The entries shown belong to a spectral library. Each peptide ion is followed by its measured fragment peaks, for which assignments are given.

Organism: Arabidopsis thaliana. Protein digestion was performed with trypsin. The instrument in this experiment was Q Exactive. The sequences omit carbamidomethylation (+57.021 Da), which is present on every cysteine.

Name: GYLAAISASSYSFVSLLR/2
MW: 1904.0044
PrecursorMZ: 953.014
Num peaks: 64
120.082 15 imm F
129.103 8
136.076 16 imm Y
147.113 4
157.134 6 internal LA-CO
159.093 5
175.120 18 y1+
183.150 4
185.129 9 internal LA
193.098 9 a2+
197.129 4
201.124 5 internal IS
211.145 5
213.089 3
221.093 17 b2+
242.151 3
247.110 3
251.152 4
256.167 6 internal LAA
272.173 20
288.203 4 y2+
289.157 5
292.130 7
303.172 4
313.189 6
318.148 3
334.178 28 b3+
335.175 12
360.195 8
363.168 10
374.208 4
377.223 5 a4+
401.291 3 y3+
405.216 20 b4+
431.231 11
448.258 22 a5+
473.282 5
474.234 6
476.253 30 b5+
488.323 13 y4+
528.250 5
544.323 5
545.274 13
561.351 4
563.285 6
587.393 5 y5+
589.347 5
616.311 6
634.326 3
734.464 6 y6+
750.420 5
796.952 11
821.496 13 y7+
984.558 16 y8+
1071.590 22 y9+
1098.559 4
1158.622 48 y10+
1229.660 37 y11+
1298.678 8 y12-H2O+
1316.693 100 y12+
1429.777 37 y13+
1500.820 23 y14+
1571.858 8 y15+
1592.885 3
P(correct): 99%

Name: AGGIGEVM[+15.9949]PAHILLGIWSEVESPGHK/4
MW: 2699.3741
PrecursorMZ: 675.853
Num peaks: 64
120.081 15
129.066 16 b2+
130.066 36
132.081 7
136.077 4
141.067 6
143.119 54 internal GI-CO
147.113 6 y1+
159.078 5 internal GE-CO
159.092 100 imm W
166.086 4
171.113 6 internal GI
186.089 29 b3+
187.072 12 internal GE
187.089 5
199.181 6
200.140 7
201.125 5
217.083 4 internal SE
228.137 5 internal GGI
271.178 59 a4+
274.120 5 internal WS
284.171 6 y2+
286.139 7 internal GEV
299.173 16 b4+
306.157 6 internal PAH
438.249 57 y4+
485.240 5 b6+
525.280 36 y5+
569.770 4 y10-NH3++
570.263 7
575.790 5
578.276 8 y10++
636.310 14 y6-H2O+
638.330 5
638.845 5
645.413 5 internal PAHILL
654.323 45 y6+
663.388 4
702.433 7
707.877 5 b15-H2O++
713.429 24
717.381 8
738.336 6
750.418 5
753.392 46 y7+
823.368 7
826.517 7
851.408 7
882.435 33 y8+
900.494 17
951.452 7 y9-H2O+
964.492 13
969.468 63 y9+
985.534 5 y18++
986.059 5
1070.593 7
1077.578 11
1134.608 28
1137.539 6 y10-H2O+
1155.541 33 y10+
1183.695 5
1247.685 25
1325.655 5 y12+
P(correct): 99%

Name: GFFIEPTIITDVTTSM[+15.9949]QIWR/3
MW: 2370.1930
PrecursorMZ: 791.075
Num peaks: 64
120.082 39 imm F
129.103 3
136.076 20
159.092 2 imm W
175.120 11 y1+
177.102 6 a2+
183.149 8
197.129 2
199.108 5
205.098 6 b2+
211.144 2
215.140 5
225.125 3
229.155 2
233.130 2
233.165 5
245.125 2
280.202 16
294.182 5 internal PTI-H2O
300.156 2
307.145 5
308.197 7
310.214 2
312.192 4 internal PTI
325.188 2
334.143 2
352.166 10 b3+
361.199 8 y2+
395.227 3
422.244 10
423.230 5
474.277 2 y3+
485.241 10
493.313 3
521.311 12
548.333 5
559.322 41
588.355 3
588.848 3
596.859 100
602.345 6 y4+
634.395 5
641.349 3 internal PTIITD
672.407 22
685.378 2 y5-CH4SO+
771.478 9
772.435 2
836.407 2 y6+
873.460 4 y7-CH4SO+
882.448 2
885.521 35
887.513 6
937.458 5 y7+
939.488 2
974.501 8 y8-CH4SO+
998.594 5
1038.512 9 y8+
1095.659 24
1137.555 2 y9+
1192.702 8
1289.656 2 y11-CH4SO+
1290.658 5
1353.642 8 y11+
1354.663 2
P(correct): 99%

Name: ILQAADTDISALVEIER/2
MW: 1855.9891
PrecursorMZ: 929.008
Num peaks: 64
120.082 23
126.056 15
129.103 12
136.076 19
138.056 27
155.082 11
168.066 12
172.109 11 internal QA-CO
175.120 33 y1+
187.108 8
193.098 18
197.130 8
199.182 43 a2+
200.104 25 internal QA
204.088 28
221.093 18
227.176 32 b2+
242.151 37 internal LQ
256.166 12
271.142 13 internal QAA
304.163 9 y2+
313.189 20 internal LQA
341.184 8
349.152 50
355.236 51 b3+
368.156 10
369.140 9
384.227 16 internal LQAA
386.168 10 internal QAAD
417.251 19 y3+
426.277 17 b4+
462.236 14
484.328 24
497.310 7 b5+
546.292 32 y4+
567.207 7
585.225 11
645.362 27 y5+
681.374 7
758.447 22 y6+
798.406 7
806.920 26 y15-H2O++
828.413 7 b8+
829.486 31 y7+
867.404 9
916.515 100 y8+
966.465 16
1029.600 61 y9+
1079.546 7
1082.528 8
1144.628 52 y10+
1196.584 7
1245.675 68 y11+
1297.625 18
1298.602 10
1342.680 7 y12-H2O+
1360.702 97 y12+
1396.689 13
1399.735 9
1413.712 8
1431.741 83 y13+
1502.783 84 y14+
1613.801 14 y15-NH3+
1630.841 13 y15+
P(correct): 99%